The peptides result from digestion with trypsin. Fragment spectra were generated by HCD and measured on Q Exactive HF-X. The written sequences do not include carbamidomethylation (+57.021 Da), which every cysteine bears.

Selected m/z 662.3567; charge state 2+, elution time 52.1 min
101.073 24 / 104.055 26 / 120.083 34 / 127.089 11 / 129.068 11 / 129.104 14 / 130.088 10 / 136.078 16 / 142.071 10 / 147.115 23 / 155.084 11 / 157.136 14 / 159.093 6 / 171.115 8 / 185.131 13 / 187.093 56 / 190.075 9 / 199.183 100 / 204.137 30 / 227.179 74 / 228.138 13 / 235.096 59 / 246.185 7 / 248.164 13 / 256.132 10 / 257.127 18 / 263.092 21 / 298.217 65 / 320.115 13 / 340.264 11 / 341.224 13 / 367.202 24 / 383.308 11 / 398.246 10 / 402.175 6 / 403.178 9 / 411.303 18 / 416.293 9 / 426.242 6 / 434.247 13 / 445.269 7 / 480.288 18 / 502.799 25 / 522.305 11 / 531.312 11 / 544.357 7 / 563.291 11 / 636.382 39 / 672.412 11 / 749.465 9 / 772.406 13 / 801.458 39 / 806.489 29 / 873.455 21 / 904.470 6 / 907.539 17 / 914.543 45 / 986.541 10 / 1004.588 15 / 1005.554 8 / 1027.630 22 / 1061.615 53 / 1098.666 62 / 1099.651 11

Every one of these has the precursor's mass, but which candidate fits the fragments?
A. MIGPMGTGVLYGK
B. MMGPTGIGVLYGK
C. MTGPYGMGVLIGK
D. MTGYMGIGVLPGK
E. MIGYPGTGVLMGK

The answer is MMGPTGIGVLYGK, option B.

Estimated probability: 0.99
Annotated peaks: 104.055 = imm(M) | 129.104 = y1-H2O | 130.088 = y1-NH3 | 136.078 = imm(Y) | 147.115 = y1 | 204.137 = y2 | 228.138 = internal GIG | 235.096 = a2 | 256.132 = internal GPT | 263.092 = b2 | 320.115 = b3 | 367.202 = y3 | 426.242 = internal PTGIG | 445.269 = y9-H2O 2+ | 480.288 = y4 | 502.799 = y10 2+ | 522.305 = y11-H2O 2+ | 531.312 = y11 2+ | 636.382 = y6 | 749.465 = y7 | 806.489 = y8 | 907.539 = y9 | 1004.588 = y10 | 1061.615 = y11
Probable co-eluting peptide: IIALIEQQGIVK, 2+, precursor 662.92. Ions: 227.179 = b2 | 246.185 = y2 | 298.217 = b3 | 411.303 = b4 | 416.293 = y4 | 544.357 = y5 | 672.412 = y6 | 801.458 = y7 | 914.543 = y8 | 1027.630 = y9 | 1098.666 = y10